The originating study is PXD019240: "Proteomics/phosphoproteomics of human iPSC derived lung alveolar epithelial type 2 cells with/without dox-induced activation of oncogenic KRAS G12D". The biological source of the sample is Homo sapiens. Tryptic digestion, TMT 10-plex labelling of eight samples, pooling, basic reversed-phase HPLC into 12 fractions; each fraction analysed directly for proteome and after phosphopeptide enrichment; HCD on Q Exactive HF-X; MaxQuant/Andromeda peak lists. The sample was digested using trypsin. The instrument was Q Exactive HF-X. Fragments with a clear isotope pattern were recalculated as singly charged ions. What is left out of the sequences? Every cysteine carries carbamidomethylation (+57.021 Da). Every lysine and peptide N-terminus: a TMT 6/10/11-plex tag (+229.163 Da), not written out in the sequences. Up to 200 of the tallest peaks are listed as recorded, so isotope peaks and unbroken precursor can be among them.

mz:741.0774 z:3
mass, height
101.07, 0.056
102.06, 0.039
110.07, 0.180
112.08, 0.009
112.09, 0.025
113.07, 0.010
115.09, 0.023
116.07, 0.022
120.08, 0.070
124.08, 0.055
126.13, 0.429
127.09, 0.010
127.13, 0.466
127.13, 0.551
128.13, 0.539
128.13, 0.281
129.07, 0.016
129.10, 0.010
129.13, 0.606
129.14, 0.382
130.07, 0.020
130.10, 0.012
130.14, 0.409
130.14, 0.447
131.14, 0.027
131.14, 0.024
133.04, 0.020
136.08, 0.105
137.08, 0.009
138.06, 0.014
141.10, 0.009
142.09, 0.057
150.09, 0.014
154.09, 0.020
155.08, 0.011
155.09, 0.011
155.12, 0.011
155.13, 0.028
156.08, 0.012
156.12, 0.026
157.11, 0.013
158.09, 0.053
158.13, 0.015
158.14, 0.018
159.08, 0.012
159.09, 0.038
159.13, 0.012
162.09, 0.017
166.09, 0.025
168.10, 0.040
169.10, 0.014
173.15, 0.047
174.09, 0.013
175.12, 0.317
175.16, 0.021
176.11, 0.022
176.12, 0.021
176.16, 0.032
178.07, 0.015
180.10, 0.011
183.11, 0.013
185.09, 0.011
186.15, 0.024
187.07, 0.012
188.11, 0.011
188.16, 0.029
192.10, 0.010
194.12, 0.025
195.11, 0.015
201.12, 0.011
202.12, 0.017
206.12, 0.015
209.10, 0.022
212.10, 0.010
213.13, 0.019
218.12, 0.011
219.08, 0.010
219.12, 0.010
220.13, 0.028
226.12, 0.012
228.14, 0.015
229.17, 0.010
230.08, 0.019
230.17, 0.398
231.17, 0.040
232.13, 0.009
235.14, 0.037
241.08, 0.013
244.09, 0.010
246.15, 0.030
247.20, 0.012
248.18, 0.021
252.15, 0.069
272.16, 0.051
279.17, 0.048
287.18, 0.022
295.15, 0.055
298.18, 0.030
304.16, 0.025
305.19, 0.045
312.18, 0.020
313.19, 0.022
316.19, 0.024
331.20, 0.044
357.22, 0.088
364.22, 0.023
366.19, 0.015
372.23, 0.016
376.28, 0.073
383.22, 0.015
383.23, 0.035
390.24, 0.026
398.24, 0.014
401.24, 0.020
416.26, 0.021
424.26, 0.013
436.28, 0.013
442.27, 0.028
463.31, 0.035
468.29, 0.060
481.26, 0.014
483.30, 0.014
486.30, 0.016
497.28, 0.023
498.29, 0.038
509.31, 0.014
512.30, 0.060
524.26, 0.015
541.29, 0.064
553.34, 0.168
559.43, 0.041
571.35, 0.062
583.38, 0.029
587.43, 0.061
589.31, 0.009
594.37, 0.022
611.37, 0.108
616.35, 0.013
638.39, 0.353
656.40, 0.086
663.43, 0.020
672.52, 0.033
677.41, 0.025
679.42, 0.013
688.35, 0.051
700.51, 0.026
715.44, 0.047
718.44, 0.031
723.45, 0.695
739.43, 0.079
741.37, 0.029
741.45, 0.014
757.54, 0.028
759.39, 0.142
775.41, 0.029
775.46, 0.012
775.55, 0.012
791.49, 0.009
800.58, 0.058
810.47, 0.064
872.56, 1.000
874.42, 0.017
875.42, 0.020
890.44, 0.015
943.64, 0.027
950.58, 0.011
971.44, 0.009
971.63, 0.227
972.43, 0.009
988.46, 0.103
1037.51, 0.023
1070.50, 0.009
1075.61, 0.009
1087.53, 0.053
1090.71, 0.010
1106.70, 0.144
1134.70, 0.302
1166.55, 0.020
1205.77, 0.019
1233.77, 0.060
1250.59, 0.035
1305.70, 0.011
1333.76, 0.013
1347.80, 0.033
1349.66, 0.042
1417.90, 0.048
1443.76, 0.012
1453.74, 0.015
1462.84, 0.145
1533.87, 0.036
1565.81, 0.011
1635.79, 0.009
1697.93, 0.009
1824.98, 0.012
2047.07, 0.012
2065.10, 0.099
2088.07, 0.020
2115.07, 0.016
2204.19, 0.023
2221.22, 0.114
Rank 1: KLGDVYVNDAFGTAHR
Posterior probability: 99%
Chemical formula: C94[13C]8H159N25[15N]2O28; Theoretical neutral mass: 2220.2057 Da; Precursor error: +2.1 ppm; Backbone bonds with an ion: 14 of 15; Observed mass: 2220.210 Da; Termini: one end was not made by the enzyme; Residues the ladder does not order: G12-T13
Interpreted peaks: {"872.56": "b4+", "129.13": "tag reporter", "127.13": "tag reporter", "128.13": "tag reporter", "127.13": "tag reporter", "130.14": "tag reporter", "126.13": "tag reporter", "130.14": "tag reporter", "230.17": "whole tag", "129.14": "tag reporter", "175.12": "y1+", "1134.70": "b6+", "128.13": "tag reporter", "971.63": "b5+", "110.07": "immonium H", "1462.84": "b9+", "1106.70": "a6+", "759.39": "y7+", "2221.22": "parent+", "136.08": "immonium Y", "988.46": "y9+", "120.08": "immonium F", "541.29": "y5+", "587.43": "b1+", "1233.77": "b7+", "295.15": "y2-NH3+", "158.09": "y1-NH3+", "1087.53": "y10+", "688.35": "y6+", "1349.66": "y12+", "559.43": "a1+", "231.17": "whole tag 13C", "1533.87": "b10+", "1250.59": "y11+", "672.52": "a2+", "1347.80": "b8+", "757.54": "b3+", "943.64": "a5+", "131.14": "tag reporter", "700.51": "b2+", "112.09": "immonium R-NH3", "131.14": "tag reporter", "209.10": "AH internal", "176.12": "y1+ 13C", "312.18": "y2+", "230.08": "ND internal", "1205.77": "a7+", "874.42": "y8+", "366.19": "y3-NH3+", "524.26": "y5-NH3+", "383.22": "y3+", "157.11": "y1-H2O+", "159.08": "GT internal", "187.07": "DA internal", "1070.50": "y10-NH3+", "972.43": "y9-NH3+ 13C", "137.08": "immonium Y 13C", "971.44": "y9-NH3+"}